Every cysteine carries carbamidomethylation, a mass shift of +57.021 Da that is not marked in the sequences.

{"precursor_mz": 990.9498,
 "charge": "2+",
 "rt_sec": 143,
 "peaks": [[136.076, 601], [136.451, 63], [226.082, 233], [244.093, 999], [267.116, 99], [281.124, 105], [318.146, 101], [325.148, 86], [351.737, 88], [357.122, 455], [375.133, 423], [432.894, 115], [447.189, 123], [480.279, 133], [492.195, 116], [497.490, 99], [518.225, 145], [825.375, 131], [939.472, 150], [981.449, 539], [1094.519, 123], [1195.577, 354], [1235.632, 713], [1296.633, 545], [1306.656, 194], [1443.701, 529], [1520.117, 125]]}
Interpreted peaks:
* 480.279 = y4
* 981.449 = y8
* 1094.519 = y9 +I
* 1195.577 = y10 +T
* 1296.633 = y11 +T
* 1443.701 = y12 +F
* 244.093 = b2 +EN
* 375.133 = b3 +M
* 226.082 = b2-18
* 357.122 = b3-18
* 136.076 = imm. Y
Suggested sequence: ENMYFTTIDEQEYGIK
ID confidence: 0.99
Alternatives: n/a
Molecular formula: C88H129N19O31S; Calculated mass: 1979.8823 Da; Precursor error: +1.4 ppm; Cleavages seen: 8 of 15; Species: Helicobacter pylori; Measured neutral mass: 1979.885 Da; Residues whose order the peaks leave open: E1-N2, D9-E12, Y13-K16

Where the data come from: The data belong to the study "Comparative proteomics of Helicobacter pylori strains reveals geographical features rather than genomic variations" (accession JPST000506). Experimental condition: organism: Helicobacter pylori. Digestion enzyme: trypsin.